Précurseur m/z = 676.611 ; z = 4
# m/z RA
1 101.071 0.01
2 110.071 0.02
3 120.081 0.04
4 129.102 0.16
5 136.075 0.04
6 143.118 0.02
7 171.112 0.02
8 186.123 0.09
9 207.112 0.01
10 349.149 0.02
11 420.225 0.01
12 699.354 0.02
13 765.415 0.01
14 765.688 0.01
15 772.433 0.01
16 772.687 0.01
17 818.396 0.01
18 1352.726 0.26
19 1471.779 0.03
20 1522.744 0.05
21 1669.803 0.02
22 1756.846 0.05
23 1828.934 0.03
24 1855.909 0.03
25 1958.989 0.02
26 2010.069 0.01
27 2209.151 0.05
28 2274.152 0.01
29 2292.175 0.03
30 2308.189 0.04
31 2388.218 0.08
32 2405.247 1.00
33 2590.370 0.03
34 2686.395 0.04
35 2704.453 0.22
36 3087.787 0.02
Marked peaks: imm H at 110.071, imm F at 120.081, internal GK at 186.123, y16^3 at 699.354, b12-H2O at 1352.726, y11-H2O at 1471.779, y15 at 1958.989, y17 at 2209.151, y18 at 2308.189, y19-NH3 at 2388.218, y19 at 2405.247, y21 at 2590.370
Best match: [Acetyl]-AGKPVLHHFNARGRMEC[Carbamidomethyl]IRWLL
Est. probability: 90%
Elemental formula: C121H191N39O28S2 | Monoisotopic mass: 2702.4162 Da | Explained intensity: 66% | Backbone bonds with an ion: 6 of 21 | Observed mass: 2702.415 Da | Order taken from the database: G2-K3, H8-L22

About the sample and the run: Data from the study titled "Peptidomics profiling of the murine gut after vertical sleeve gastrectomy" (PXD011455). This one is from Mus musculus. Sample details: extract: 80% acetonitrile supernatant, HLB solid phase extraction, reduced and alkylated peptides. Measurement was carried out with no protease digestion. Acquisition instrument: Q Exactive.